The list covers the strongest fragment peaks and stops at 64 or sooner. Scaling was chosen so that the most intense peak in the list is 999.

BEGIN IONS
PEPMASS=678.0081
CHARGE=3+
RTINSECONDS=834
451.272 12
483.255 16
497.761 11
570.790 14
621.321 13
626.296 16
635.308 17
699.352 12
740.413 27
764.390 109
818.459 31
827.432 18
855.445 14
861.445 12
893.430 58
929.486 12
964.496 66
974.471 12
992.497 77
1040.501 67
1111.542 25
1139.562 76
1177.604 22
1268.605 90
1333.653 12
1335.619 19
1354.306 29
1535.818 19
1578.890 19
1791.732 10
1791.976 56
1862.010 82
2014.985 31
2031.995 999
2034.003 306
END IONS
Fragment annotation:
451.272 y3
764.390 y6
893.430 y7
1040.501 y8
855.445 b8
992.497 b9
1139.562 b10
1268.605 b11
626.296 b11-17^2
2031.995 precursor
Hits:
- (pyro)-QRAKVAMSHFEPSEYIR (90%)
Mods: cyclisation to pyroglutamate on the N-terminus; Molecular formula: C90H138N26O26S; Monoisotopic mass: 2030.9996 Da; Error: +1.4 ppm; Explained intensity: 63%; Bonds covered: 5 of 16; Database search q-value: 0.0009; Protein: Aconitate hydratase, mitochondrial (Aco2, Q99KI0); Residues: 28-44; Precursor neutral mass: 2031.002 Da; Stretches of unproven order: Q1-S8, P12-E14, Y15-R17

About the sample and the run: Sample from Mus musculus. Dialysate: collected in capillaries, C18 ZipTip cleanup. Tissue: three-step extraction (water, acidified acetone, 0.25% formic acid). nanoElute C18 column (75 µm x 150 mm), 0.1% formic acid/acetonitrile gradient, timsTOF Pro, DDA-PASEF or PRM-PASEF. Protease digestion: not performed. The data come from timsTOF Pro.